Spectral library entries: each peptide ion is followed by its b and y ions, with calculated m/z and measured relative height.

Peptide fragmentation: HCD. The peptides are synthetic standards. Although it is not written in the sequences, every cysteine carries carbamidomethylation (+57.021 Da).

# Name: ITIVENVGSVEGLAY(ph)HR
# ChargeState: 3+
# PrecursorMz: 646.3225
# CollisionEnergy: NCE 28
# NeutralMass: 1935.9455
|mass|norm. int.|Ion|
|---|---|---|
|175.119|7|y1|
|215.139|44|b2|
|312.178|4|y2|
|512.734|4|y8^2|
|555.208|15|y3|
|584.761|30|y10^2|
|626.245|19|y4|
|634.295|27|y11^2|
|691.317|27|y12^2|
|739.329|6|y5|
|755.838|74|y13^2|
|796.350|45|y6|
|805.372|100|y14^2|
|861.914|70|y15^2|
|912.438|38|y16^2|
|925.393|32|y7|
|1024.461|12|y8|
|1111.493|17|y9|
|1168.515|53|y10|
|1267.583|5|y11|

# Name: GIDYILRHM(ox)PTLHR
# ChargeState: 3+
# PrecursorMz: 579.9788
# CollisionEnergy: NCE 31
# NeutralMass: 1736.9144
|mass|norm. int.|Ion|
|---|---|---|
|171.113|28|b2|
|175.119|18|y1|
|213.135|1|y3^2|
|286.140|21|b3|
|312.178|6|y2|
|385.703|2|y6^2|
|425.262|3|y3|
|449.203|7|b4|
|454.232|4|y7^2|
|484.769|8|b8^2|
|532.283|13|y8^2|
|558.287|11|b9^2|
|562.287|4|b5|
|588.825|36|y9^2|
|623.362|37|y5|
|645.367|36|y10^2|
|726.898|41|y11^2|
|782.409|1|b13^2|
|784.412|100|y12^2|
|831.472|6|b7|
|907.457|3|y7|
|968.531|4|b8|

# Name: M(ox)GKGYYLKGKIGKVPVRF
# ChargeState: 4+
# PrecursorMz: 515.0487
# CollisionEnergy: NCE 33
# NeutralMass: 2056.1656
|mass|norm. int.|Ion|
|---|---|---|
|166.086|6|y1|
|205.064|1|b2|
|259.658|30|y4^2|
|309.192|3|y5^2|
|322.187|2|y2|
|333.159|1|b3|
|421.256|7|y3|
|458.292|1|y8^2|
|480.939|14|b13^3|
|513.962|19|b14^3|
|518.309|100|y4|
|522.340|1|y9^2|
|550.851|10|y10^2|
|553.244|5|b5|
|571.805|2|b10^2|
|575.679|4|y15^3|
|614.898|12|y11^2|
|617.377|12|y5|
|618.377|6|y16^3|
|628.347|2|b11^2|
|637.384|3|y17^3|
|671.440|4|y12^2|
|716.307|8|b6|
|720.905|4|b13^2|
|745.472|1|y6|
|770.439|2|b14^2|
|802.493|4|y7|
|829.391|4|b7|
|863.014|1|y15^2|
|915.577|2|y8|

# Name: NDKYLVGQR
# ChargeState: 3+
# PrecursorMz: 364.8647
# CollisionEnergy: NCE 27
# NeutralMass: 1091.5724
|mass|norm. int.|Ion|
|---|---|---|
|175.119|16|y1|
|180.603|1|y3^2|
|230.077|1|b2|
|230.137|3|y4^2|
|303.178|5|y2|
|358.172|5|b3|
|360.199|100|y3|
|432.259|2|y7^2|
|459.267|33|y4|
|521.235|17|b4|
|572.352|6|y5|
|634.320|18|b5|
|735.415|5|y6|

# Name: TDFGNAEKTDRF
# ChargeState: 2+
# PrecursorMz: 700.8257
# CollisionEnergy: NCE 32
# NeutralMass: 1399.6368
|mass|norm. int.|Ion|
|---|---|---|
|166.086|1|y1|
|217.082|38|b2|
|322.187|23|y2|
|364.150|5|b3|
|421.172|4|b4|
|433.722|5|y7^2|
|437.214|8|y3|
|482.722|1|b9^2|
|490.743|12|y8^2|
|519.254|45|y9^2|
|535.215|4|b5|
|538.262|32|y4|
|592.788|100|y10^2|
|606.252|6|b6|
|618.286|7|b11^2|
|650.302|19|y11^2|
|666.357|36|y5|
|735.294|3|b7|
|795.400|42|y6|
|863.389|3|b8|
|866.437|39|y7|
|964.437|3|b9|
|980.480|22|y8|
|1037.501|56|y9|
|1079.464|4|b10|
|1184.569|22|y10|
|1299.596|3|y11|

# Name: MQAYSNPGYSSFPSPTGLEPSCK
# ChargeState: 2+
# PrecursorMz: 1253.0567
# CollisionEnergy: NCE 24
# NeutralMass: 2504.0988
|mass|norm. int.|Ion|
|---|---|---|
|147.113|2|y1|
|260.106|16|b2|
|307.143|5|y2|
|331.143|25|b3|
|394.175|2|y3|
|491.228|100|y4|
|494.207|17|b4|
|581.239|7|b5|
|620.271|22|y5|
|695.282|36|b6|
|733.355|5|y6|
|790.376|13|y7|
|792.334|3|b7|
|849.356|5|b8|
|891.424|1|y8|
|905.919|21|y17^2|
|962.941|4|y18^2|
|988.477|32|y9|
|1006.457|4|y19^2|
|1012.419|18|b9|
|1075.509|6|y10|
|1087.989|6|y20^2|
|1099.451|7|b10|
|1123.507|8|y21^2|
|1172.562|96|y11|
|1186.483|5|b11|
|1319.630|20|y12|
|1333.552|17|b12|
|1406.662|16|y13|
|1493.694|34|y14|
|1517.637|5|b14|
|1656.757|4|y15|
|1713.779|4|y16|
|1715.737|4|b16|
|1810.832|49|y17|
|1885.843|3|b18|
|1924.875|7|y18|